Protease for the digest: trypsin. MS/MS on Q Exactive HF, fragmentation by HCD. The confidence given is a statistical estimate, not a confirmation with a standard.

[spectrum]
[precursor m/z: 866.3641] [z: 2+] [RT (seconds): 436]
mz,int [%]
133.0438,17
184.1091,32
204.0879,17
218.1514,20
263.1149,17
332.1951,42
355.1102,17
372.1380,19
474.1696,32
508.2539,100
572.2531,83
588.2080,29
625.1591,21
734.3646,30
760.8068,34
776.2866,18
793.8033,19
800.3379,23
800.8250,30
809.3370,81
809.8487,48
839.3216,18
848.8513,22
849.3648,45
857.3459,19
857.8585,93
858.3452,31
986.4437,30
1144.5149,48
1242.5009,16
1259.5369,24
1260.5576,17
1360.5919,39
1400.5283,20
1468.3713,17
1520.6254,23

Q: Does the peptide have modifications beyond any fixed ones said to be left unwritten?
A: Yes, the peptide has carbamidomethylation on C3 and carbamidomethylation on C10.

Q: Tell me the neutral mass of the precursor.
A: Subtract 1.00728 from the m/z and multiply the result by 2: 1730.714 Da.

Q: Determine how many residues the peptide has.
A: Number of residues: 15.

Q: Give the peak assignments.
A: 133.0438 [C(cam) immonium]; 184.1091 [a2+]; 218.1514 [y2+]; 332.1951 [y3+]; 355.1102 [b3-NH3+]; 372.1380 [b3+]; 588.2080 [b5+]; 734.3646 [y6+]; 760.8068 [y13++]; 800.3379 [y14-H2O++]; 800.8250 [y14-NH3++]; 809.3370 [y14++]; 857.3459 [p-H2O++]; 857.8585 [p-NH3++]; 986.4437 [y8+]; 1144.5149 [y10+]; 1242.5009 [y11-NH3+]; 1259.5369 [y11+]; 1360.5919 [y12+]; 1400.5283 [b12+]; 1520.6254 [y13+]

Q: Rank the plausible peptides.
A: {"NPC[Carbamidomethyl]TDGTHDC[Carbamidomethyl]NKNAK": "99%"}

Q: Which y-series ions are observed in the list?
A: y2, y3, y6, y8, y10, y11, y12, y13 and y14.

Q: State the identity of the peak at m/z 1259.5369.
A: mz=1259.5369; ion=y11+; description=the last 11 residues (DGTHDCNKNAK), charge 1+

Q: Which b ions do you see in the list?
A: b3, b5 and b12.

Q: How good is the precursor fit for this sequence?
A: Theoretical m/z 866.3623; mass error +2.1 ppm.